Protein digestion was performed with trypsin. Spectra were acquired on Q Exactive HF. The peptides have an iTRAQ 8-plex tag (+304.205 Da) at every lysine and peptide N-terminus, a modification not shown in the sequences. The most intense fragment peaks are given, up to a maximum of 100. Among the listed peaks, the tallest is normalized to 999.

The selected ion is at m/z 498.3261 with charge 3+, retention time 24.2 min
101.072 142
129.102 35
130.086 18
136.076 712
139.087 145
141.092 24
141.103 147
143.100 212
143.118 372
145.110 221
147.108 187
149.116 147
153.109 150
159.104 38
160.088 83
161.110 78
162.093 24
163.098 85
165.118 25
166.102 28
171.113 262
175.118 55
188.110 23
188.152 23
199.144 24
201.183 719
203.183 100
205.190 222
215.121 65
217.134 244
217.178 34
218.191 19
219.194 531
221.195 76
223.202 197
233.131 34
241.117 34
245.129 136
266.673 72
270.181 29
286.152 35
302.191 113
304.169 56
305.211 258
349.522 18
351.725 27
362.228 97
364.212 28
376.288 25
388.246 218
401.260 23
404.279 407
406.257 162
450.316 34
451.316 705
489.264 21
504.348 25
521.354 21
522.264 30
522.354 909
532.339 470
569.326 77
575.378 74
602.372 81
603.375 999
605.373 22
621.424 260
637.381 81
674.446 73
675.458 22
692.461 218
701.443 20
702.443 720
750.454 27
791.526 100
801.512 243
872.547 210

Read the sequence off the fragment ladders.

The precursor m/z of 498.3261 at charge 3+ translates to a neutral mass of 1491.956 Da.

Starting from water plus a proton (19.018), the y series reads from the C-terminus:
y1 451.316: +432.298 = K(+304.21)
y2 522.354: +71.038 = A
y3 621.424: +99.070 = V
y4 692.461: +71.037 = A
y5 791.526: +99.065 = V
MH+ - last y ion: 701.44 = unidentified residues

b series from the N-terminal end, starting value H+ (1.007):
b1 404.279: +403.272 = V with the terminal +304.21
b2 532.339: +128.060 = Q
b3 603.375: +71.036 = A
b4 702.443: +99.068 = V
b5 801.512: +99.069 = V
b6 872.547: +71.035 = A
Remainder from the last b ion to MH+ minus water: 602.41 = unidentified residues

The peptide matched here is VQAVVAVAK; its mass is calculated as 1491.960 Da.

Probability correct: 0.99
Peak identities:
- 603.38: b3
- 522.35: y2
- 702.44: b4
- 451.32: y1
- 532.34: b2
- 404.28: b1
- 143.12: int AV-CO
- 171.11: int AV
- 621.42: y3
- 305.21: whole tag
- 801.51: b5
- 692.46: y4
- 872.55: b6
- 101.07: imm. Q
- 791.53: y5
- 575.38: a3
- 674.45: y4-H2O
- 270.18: int AVV
- 504.35: a2
- 376.29: a1
- 199.14: int VV